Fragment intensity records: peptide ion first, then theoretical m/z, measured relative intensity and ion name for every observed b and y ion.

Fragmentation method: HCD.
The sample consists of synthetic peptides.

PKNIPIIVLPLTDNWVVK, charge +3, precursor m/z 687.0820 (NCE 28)
• (147.1128,40) <y1+>
• (226.1550,20) <b2+>
• (246.1812,30) <y2+>
• (332.2130,50) <b6++>
• (340.1979,10) <b3+>
• (345.2496,10) <y3+>
• (388.7551,100) <b7++>
• (438.2893,480) <b8++>
• (453.2820,60) <b4+>
• (494.8313,90) <b9++>
• (531.3289,20) <y4+>
• (536.2953,630) <y9++>
• (543.3577,20) <b10++>
• (550.3348,10) <b5+>
• (592.8373,110) <y10++>
• (645.3719,50) <y5+>
• (650.4236,10) <b12++>
• (663.4188,60) <b6+>
• (760.3988,50) <y6+>
• (776.5029,210) <b7+>
• (861.4465,190) <y7+>
• (875.5713,430) <b8+>
• (974.5306,80) <y8+>
• (988.6553,220) <b9+>
• (1071.5834,1000) <y9+>
• (1184.6674,70) <y10+>
• (1283.7358,20) <y11+>

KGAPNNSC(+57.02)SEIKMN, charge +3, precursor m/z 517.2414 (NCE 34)
• (133.0608,596) <y1+>
• (186.1237,43) <b2+>
• (234.6319,43) <b5++>
• (257.1608,532) <b3+>
• (264.1013,277) <y2+>
• (291.6534,277) <b6++>
• (335.1694,511) <b7++>
• (354.2136,170) <b4+>
• (361.1811,85) <y6++>
• (392.1962,1000) <y3+>
• (441.1964,106) <y7++>
• (468.2565,915) <b5+>
• (505.2803,766) <y4+>
• (582.2994,915) <b6+>
• (634.3229,404) <y5+>
• (647.2817,21) <y11++>
• (669.3315,553) <b7+>
• (709.3318,64) <b13++>
• (721.3549,745) <y6+>
• (829.3621,106) <b8+>
• (881.3856,341) <y7+>
• (916.3942,64) <b9+>
• (968.4176,43) <y8+>
• (1045.4368,64) <b10+>
• (1158.5208,43) <b11+>

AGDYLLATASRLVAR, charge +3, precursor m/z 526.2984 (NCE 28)
• (129.0659,90) <b2+>
• (175.1190,20) <y1+>
• (244.0928,200) <b3+>
• (351.2245,10) <y6++>
• (386.7430,30) <y7++>
• (407.1561,60) <b4+>
• (437.2669,110) <y8++>
• (472.7854,500) <y9++>
• (520.2402,60) <b5+>
• (529.3275,1000) <y10++>
• (585.8695,600) <y11++>
• (633.3243,20) <b6+>
• (667.4012,230) <y12++>
• (724.9146,180) <y13++>
• (753.4254,180) <y14++>

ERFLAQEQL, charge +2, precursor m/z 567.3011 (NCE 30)
• (132.1019,140) <y1+>
• (260.1605,150) <y2+>
• (286.1510,90) <b2+>
• (309.1739,30) <b5++>
• (373.2032,110) <b6++>
• (389.2031,40) <y3+>
• (433.2194,60) <b3+>
• (437.7245,180) <b7++>
• (501.7538,40) <b8++>
• (517.2617,20) <y4+>
• (546.3035,440) <b4+>
• (588.2988,20) <y5+>
• (617.3406,740) <b5+>
• (745.3992,1000) <b6+>
• (874.4418,760) <b7+>
• (1002.5003,250) <b8+>

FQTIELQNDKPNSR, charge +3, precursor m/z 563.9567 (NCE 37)
• (175.1190,353) <y1+>
• (262.1510,29) <y2+>
• (276.1343,353) <b2+>
• (376.1939,29) <y3+>
• (377.1819,59) <b3+>
• (415.7094,59) <y7++>
• (473.2467,1000) <y4+>
• (479.7387,59) <y8++>
• (536.2807,265) <y9++>
• (600.8020,235) <y10++>
• (601.3416,529) <y5+>
• (657.3441,88) <y11++>
• (657.8381,59) <b11++>
• (707.8679,118) <y12++>
• (716.3686,177) <y6+>
• (830.4115,412) <y7+>
• (958.4701,323) <y8+>
• (1071.5542,177) <y9+>
• (1200.5967,177) <y10+>

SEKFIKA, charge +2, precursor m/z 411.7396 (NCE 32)
• (217.0819,430) <b2+>
• (218.1499,960) <y2+>
• (303.7023,150) <y5++>
• (331.2340,270) <y3+>
• (345.1768,280) <b3+>
• (368.2236,100) <y6++>
• (478.3024,350) <y4+>
• (492.2453,1000) <b4+>
• (605.3293,430) <b5+>
• (606.3973,620) <y5+>

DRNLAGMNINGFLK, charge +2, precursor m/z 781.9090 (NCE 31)
• (147.1128,1000) <y1+>
• (260.1969,790) <y2+>
• (272.1353,100) <b2+>
• (386.1783,100) <b3+>
• (407.2653,180) <y3+>
• (436.7058,150) <b8++>
• (464.2867,350) <y4+>
• (493.2478,140) <b9++>
• (499.2623,160) <b4+>
• (532.7815,40) <y10++>
• (570.2994,330) <b5+>
• (578.3297,310) <y5+>
• (578.7800,590) <b11++>
• (627.3209,150) <b6+>
• (652.3142,50) <b12++>
• (691.4138,60) <y6+>
• (724.3956,750) <y13++>
• (758.3614,250) <b7+>
• (805.4567,110) <y7+>
• (872.4043,480) <b8+>
• (985.4884,340) <b9+>
• (993.5186,210) <y9+>
• (1064.5558,320) <y10+>
• (1099.5312,270) <b10+>
• (1156.5527,640) <b11+>
• (1177.6398,100) <y11+>
• (1291.6827,90) <y12+>
• (1303.6212,600) <b12+>
• (1416.7052,360) <b13+>

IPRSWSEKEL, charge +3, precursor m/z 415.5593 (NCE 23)
• (132.1019,20) <y1+>
• (517.7669,20) <y8++>
• (518.2820,20) <y4+>
• (557.2880,70) <b9++>
• (566.2933,1000) <y9++>
• (605.3141,20) <y5+>

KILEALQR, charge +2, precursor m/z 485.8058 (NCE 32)
• (175.1190,70) <y1+>
• (242.1863,50) <b2+>
• (303.1775,20) <y2+>
• (355.2704,20) <b3+>
• (416.2616,40) <y3+>
• (487.2987,190) <y4+>
• (616.3413,250) <y5+>
• (729.4254,1000) <y6+>
• (842.5094,390) <y7+>

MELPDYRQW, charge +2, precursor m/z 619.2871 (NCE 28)
• (205.0972,80) <y1+>
• (261.0904,740) <b2+>
• (374.1744,130) <b3+>
• (432.7036,310) <y6++>
• (489.2568,200) <y3+>
• (652.3202,210) <y4+>
• (767.3471,80) <y5+>
• (864.3999,1000) <y6+>
• (977.4839,210) <y7+>
• (1106.5265,50) <y8+>